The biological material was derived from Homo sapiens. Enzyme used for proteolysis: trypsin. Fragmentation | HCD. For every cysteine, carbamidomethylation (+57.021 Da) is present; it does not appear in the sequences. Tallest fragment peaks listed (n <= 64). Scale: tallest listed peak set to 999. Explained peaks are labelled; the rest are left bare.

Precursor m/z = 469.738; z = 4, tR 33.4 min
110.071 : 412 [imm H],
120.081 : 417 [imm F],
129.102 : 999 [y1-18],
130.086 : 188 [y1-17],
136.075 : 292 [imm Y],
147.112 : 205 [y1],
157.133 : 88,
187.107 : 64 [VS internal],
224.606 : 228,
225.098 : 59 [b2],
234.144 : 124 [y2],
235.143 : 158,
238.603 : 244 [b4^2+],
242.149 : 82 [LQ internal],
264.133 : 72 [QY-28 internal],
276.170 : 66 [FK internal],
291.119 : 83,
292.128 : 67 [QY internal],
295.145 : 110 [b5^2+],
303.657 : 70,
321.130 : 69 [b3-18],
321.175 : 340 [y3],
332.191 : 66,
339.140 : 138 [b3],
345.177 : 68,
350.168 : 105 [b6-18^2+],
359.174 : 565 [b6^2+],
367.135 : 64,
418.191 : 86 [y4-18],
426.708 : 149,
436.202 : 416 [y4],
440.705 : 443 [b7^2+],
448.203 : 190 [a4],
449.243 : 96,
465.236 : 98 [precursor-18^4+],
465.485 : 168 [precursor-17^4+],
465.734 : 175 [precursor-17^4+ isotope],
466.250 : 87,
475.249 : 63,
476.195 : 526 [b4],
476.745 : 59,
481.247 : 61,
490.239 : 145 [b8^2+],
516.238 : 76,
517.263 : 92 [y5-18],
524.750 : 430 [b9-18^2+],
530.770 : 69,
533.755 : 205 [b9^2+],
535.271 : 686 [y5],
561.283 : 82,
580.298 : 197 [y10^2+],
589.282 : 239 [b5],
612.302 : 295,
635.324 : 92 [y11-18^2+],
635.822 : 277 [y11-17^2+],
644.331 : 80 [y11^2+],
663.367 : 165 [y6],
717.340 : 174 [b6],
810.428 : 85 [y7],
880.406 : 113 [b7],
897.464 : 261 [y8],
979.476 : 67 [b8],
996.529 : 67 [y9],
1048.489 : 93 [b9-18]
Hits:
1. HSNHLQYVSFKVDSSK	99%
Modified residues: none
Monoisotopic mass: 1874.9275 Da
Backbone bonds with an ion: 14 of 15
Organism: Homo sapiens
Order not fixed by the main ion series: H1-S2